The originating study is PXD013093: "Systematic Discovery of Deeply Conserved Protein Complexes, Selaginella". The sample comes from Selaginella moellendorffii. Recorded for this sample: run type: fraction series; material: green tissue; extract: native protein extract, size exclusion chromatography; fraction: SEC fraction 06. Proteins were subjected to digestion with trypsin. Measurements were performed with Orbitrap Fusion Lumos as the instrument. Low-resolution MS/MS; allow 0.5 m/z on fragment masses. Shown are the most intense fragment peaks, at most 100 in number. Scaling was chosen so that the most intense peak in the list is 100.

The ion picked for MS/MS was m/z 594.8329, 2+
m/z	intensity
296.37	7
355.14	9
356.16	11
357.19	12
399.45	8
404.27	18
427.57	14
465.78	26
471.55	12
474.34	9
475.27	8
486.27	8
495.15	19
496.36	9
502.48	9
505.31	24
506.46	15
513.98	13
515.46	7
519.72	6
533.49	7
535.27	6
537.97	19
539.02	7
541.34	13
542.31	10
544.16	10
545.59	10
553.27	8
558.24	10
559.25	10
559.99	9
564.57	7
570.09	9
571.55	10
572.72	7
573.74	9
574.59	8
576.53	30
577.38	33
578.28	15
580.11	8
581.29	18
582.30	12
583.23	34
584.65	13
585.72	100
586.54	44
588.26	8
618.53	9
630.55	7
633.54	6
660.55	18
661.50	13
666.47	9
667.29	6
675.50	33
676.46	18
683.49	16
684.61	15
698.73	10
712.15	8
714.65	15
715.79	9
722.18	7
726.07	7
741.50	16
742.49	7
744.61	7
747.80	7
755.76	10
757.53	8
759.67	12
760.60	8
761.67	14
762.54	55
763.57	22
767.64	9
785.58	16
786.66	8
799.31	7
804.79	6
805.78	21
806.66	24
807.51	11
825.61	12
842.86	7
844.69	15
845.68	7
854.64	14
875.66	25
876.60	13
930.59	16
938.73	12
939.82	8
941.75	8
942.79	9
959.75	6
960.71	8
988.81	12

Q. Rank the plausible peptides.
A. VTILSGLTGGDR (0.99)

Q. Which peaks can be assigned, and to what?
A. 404.27 [y(4)]; 505.31 [y(5)]; 618.53 [y(6)]; 675.50 [y(7)]; 762.54 [y(8)]; 875.66 [y(9)]; 545.59 [y(11)++]; 571.55 [b(6)]; 785.58 [b(8)]; 744.61 [y(8)-H2O]; 296.37 [b(3)-H2O]; 399.45 [a(4)]; 585.72 [prec-H2O++]; 676.46 [y(7) 13C]; 763.57 [y(8) 13C]; 786.66 [b(8) 13C]; 876.60 [y(9) 13C]

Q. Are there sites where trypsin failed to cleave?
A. Missed sites: 0.

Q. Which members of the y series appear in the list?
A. y4, y5, y6, y7, y8, y9 and y11.

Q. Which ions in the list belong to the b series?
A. b6 and b8.

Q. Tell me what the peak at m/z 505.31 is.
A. Peak m/z 505.31 -> y(5): the last 5 residues (TGGDR), charge 1+.